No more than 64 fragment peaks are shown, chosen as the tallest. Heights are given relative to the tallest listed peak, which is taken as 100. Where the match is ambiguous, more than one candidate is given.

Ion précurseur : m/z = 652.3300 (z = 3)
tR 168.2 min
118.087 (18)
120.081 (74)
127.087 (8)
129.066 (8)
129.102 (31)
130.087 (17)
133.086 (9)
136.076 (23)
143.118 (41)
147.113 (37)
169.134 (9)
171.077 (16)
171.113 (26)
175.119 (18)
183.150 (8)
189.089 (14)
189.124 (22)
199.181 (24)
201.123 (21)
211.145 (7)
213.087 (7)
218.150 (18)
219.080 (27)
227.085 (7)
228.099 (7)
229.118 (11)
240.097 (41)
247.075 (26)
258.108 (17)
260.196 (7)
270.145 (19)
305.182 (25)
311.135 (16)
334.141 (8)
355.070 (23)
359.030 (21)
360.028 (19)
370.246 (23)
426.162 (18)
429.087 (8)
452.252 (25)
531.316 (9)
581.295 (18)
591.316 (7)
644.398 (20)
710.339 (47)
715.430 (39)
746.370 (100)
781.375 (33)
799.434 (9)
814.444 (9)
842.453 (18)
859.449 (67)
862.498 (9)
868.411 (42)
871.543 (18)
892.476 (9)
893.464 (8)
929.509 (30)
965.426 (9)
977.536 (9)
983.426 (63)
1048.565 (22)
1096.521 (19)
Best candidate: KQISSSDILDSAEEFSAK
Estimated confidence: 0.90
Alternatives: none found
Theoretical neutral mass: 1953.9531 Da
Error: +7.7 ppm
Matched intensity: 48%
Protein: Centrosomal protein of 192 kDa (CEP192, Q8TEP8)
Location: 1602-1619
Measured neutral mass: 1953.968 Da
Identified fragments: 120.081 [b2-H2O 2+]; 129.102 [y1-H2O]; 130.087 [y1-NH3]; 147.113 [y1]; 201.123 [y2-NH3]; 218.150 [y2]; 229.118 [internal DI]; 305.182 [y3]; 370.246 [b3]; 452.252 [y4]; 581.295 [y5]; 710.339 [y6]; 746.370 [b7]; 781.375 [y7]; 859.449 [b8]; 868.411 [y8]; 965.426 [y9-H2O]; 983.426 [y9]; 1096.521 [y10]

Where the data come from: The origin of the sample is Homo sapiens. Recorded for this sample: strain: HEK293T; material: cells; method: Q Exactive, data-dependent MS/MS. Digestion of the proteins employed trypsin. MS/MS fragmentation: HCD.